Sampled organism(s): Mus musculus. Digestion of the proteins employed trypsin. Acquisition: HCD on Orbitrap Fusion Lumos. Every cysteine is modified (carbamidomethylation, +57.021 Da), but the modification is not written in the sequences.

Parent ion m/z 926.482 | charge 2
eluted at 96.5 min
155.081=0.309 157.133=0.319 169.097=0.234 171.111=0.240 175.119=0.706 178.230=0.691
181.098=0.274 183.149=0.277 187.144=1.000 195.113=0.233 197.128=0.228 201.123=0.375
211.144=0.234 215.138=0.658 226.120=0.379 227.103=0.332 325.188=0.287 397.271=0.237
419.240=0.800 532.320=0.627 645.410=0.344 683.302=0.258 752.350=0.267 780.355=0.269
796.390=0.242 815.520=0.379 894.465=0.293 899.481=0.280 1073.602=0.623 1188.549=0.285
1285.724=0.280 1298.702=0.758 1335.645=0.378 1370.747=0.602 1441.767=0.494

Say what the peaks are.
y1 +R (175.119), y3 +PF (419.240), y4 +L (532.320), y5 +I (645.410), y7 +AV (815.520), y9 +EE (1073.602), b2 +TI (215.138), y12-H3PO4 (1298.702), b2-H2O (197.128), a2 (187.144), LP-CO internal (183.149), LP internal (211.144)

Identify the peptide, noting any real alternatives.
TIVAAGS(ph)VEEAVILPFR
Confidence: 0.99
Other possibilities: none close

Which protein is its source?
SH3 and multiple ankyrin repeat domains protein 2 (Shank2, Q80Z38), residues 999 to 1015.

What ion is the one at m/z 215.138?
The identity of the m/z 215.138 peak is b2: the first 2 residues (TI), charge 1+.